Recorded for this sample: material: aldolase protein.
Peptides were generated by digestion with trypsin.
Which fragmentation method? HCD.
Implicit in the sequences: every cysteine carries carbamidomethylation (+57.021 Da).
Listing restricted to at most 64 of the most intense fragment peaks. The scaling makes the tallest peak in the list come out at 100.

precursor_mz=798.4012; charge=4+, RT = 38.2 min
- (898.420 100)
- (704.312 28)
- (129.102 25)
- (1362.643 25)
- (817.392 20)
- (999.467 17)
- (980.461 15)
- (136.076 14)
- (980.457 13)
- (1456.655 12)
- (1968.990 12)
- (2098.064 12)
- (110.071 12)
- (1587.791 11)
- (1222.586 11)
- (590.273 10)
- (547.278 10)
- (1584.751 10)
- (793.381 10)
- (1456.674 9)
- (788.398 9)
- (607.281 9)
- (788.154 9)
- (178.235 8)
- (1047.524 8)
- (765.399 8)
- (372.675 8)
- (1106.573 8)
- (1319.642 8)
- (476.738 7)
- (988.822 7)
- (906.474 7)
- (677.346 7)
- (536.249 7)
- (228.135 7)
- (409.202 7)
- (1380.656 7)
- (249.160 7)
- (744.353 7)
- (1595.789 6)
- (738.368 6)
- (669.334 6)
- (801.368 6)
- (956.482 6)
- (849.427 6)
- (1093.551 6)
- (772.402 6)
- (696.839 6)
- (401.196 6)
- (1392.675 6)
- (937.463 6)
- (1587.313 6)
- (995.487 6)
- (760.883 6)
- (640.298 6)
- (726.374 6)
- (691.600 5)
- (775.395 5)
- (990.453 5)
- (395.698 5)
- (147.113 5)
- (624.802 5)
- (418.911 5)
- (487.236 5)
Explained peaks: imm. H 110.071 | y1-H2O 129.102 | imm. Y 136.076 | y1 147.113 | b2 228.135 | y6^2 372.675 | b7^2 409.202 | internal-KPNM(ox) 487.236 | y4 536.249 | b9^2 547.278 | y5 607.281 | b11^2 640.298 | b6 704.312 | b13-H2O^2 738.368 | y6 744.353 | y7 801.368 | b7 817.392 | y15^2 849.427 | y8 898.420 | y17^2 956.482 | b8 980.457 | y9 999.467 | b9 1093.551 | b10 1222.586 | b24-NH3^2 1319.642 | b12-H2O 1362.643 | b12 1380.656 | y13-CH4SO 1392.675 | y13 1456.674 | y14 1584.751 | prec^2 1595.789 | y18 1968.990 | y19 2098.064
Ranked matches:
  (carb)-ALSDHHIYLEGTLLKPNM(ox)VTPGHACTQK (moderate)
  (carb)-ALSDHHIYLEGTLLKP(ox)NMVTPGHACTQK (very weak)
The site of the modification is ambiguous.
Observed mass: 3189.576 Da